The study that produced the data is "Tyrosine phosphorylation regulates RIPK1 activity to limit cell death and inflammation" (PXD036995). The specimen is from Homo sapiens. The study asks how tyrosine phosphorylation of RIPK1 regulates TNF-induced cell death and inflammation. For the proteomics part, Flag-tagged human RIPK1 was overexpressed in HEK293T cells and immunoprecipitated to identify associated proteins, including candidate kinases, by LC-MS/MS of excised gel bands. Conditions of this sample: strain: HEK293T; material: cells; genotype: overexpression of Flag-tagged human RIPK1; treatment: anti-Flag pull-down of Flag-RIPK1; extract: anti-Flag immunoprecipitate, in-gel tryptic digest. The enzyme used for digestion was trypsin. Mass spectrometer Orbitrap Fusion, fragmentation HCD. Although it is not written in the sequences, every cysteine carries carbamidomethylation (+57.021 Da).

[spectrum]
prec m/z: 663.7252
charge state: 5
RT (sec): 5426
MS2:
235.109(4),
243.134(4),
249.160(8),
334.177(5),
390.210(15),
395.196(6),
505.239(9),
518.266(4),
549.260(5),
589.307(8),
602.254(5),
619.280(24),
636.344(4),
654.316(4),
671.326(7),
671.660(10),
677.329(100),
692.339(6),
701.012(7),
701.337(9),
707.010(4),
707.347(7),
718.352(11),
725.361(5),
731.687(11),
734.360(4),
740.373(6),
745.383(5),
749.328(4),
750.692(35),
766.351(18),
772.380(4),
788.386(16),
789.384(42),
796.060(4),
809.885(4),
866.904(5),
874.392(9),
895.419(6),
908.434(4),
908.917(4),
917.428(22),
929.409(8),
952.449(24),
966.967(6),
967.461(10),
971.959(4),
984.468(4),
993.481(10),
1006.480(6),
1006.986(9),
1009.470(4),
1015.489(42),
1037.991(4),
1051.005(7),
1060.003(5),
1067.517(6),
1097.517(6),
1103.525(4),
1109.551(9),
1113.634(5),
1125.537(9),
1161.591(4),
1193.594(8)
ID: unidentified